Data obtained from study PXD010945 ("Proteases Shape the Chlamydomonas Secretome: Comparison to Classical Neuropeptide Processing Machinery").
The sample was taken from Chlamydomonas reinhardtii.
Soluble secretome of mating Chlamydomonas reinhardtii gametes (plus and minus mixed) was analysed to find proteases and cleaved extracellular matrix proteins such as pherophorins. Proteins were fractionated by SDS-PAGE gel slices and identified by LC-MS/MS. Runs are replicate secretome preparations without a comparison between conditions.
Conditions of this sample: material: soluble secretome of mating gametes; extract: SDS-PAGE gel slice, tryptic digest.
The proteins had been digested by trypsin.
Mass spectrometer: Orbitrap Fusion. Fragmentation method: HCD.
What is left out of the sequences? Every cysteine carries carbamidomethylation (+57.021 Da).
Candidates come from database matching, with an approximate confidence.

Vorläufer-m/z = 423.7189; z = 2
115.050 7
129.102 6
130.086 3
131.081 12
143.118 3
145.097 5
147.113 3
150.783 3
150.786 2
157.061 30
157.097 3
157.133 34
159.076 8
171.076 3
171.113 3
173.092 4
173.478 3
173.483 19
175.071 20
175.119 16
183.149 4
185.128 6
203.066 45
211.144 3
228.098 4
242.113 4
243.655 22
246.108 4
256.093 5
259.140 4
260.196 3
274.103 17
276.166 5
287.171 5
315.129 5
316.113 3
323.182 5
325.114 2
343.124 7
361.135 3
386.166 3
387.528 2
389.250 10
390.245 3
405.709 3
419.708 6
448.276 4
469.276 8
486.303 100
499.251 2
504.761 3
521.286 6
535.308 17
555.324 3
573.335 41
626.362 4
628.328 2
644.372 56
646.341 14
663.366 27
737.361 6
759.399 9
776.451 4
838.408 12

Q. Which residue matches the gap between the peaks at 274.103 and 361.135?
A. The gap equals 87.032 and corresponds to serine (S), which has a residue mass of 87.032.

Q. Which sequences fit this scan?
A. SDASPLTR (secure)

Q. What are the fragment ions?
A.
  131.08 AS-CO internal
  159.08 AS internal
  175.07 a2
  175.12 y1
  183.15 PL-CO internal
  203.07 b2
  211.14 PL internal
  243.66 y4++
  246.11 a3
  256.09 b3-H2O
  259.14 y2-NH3
  274.10 b3
  276.17 y2
  287.17 y5++
  343.12 b4-H2O
  361.14 b4
  389.25 y3
  469.28 y4-NH3
  486.30 y4
  555.32 y5-H2O
  573.34 y5
  626.36 y6-H2O
  644.37 y6
  759.40 y7
Probably mixed in: ALQSSTLK [z=2] - y1 147.11, b2 185.13, y2 260.20, y4 448.28, y5 535.31, y6 663.37, y7 776.45